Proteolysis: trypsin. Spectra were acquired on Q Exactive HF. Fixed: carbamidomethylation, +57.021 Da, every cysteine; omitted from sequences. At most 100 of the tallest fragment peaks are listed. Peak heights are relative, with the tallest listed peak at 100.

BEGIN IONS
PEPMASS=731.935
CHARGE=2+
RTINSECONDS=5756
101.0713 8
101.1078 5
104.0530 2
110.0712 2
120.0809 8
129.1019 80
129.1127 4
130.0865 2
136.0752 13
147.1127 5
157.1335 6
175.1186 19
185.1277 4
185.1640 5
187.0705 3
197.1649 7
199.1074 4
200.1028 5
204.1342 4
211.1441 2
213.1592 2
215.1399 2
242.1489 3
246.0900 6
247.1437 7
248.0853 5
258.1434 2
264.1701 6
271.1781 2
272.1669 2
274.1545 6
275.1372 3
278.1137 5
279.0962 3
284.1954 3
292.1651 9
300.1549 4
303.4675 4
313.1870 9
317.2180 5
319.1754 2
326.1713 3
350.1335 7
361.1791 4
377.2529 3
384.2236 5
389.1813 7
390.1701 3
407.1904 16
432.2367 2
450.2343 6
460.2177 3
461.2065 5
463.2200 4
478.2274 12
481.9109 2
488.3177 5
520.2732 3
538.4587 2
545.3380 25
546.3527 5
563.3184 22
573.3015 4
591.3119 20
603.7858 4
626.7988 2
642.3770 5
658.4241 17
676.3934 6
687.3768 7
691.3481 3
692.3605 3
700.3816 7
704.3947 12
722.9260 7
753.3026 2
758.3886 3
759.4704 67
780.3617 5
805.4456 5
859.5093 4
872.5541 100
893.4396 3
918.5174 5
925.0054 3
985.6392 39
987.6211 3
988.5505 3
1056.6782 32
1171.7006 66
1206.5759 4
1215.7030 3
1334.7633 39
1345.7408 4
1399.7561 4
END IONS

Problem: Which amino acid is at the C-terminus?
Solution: Residue: arginine (R).

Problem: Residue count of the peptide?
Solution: Residues: 13.

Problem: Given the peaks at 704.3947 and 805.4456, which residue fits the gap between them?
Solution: Spacing 101.0509 -> threonine (T), residue mass 101.0477.

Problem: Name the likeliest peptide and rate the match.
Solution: KYDAIITLGTVIR, very strong, 99%

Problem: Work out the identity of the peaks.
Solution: a1 (101.1078) | immonium R (129.1127) | immonium Y (136.0752) | AI-CO internal (157.1335) | y1 (175.1186) | AI internal (185.1277) | VI-CO internal (185.1640) | DA internal (187.0705) | VI internal (213.1592) | IT internal (215.1399) | GTV internal (258.1434) | a2 (264.1701) | y2-NH3 (271.1781) | b2-H2O (274.1545) | b2-NH3 (275.1372) | YD internal (279.0962) | b2 (292.1651) | DAI internal (300.1549) | YDA internal (350.1335) | b3-H2O (389.1813) | b3 (407.1904) | a4 (450.2343) | b4-H2O (460.2177) | b4-NH3 (461.2065) | YDAI internal (463.2200) | b4 (478.2274) | y4 (488.3177) | y5 (545.3380) | a5 (563.3184) | b5-H2O (573.3015) | b5 (591.3119) | y6 (658.4241) | b6 (704.3947) | parent-H2O++ (722.9260) | y7 (759.4704) | b7 (805.4456) | y8 (872.5541) | b8 (918.5174) | y9 (985.6392) | y10 (1056.6782) | y11 (1171.7006) | y12 (1334.7633)

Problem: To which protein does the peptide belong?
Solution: 6,7-dimethyl-8-ribityllumazine synthase (ribH, A0ABM5LYD6), residues 71 to 83.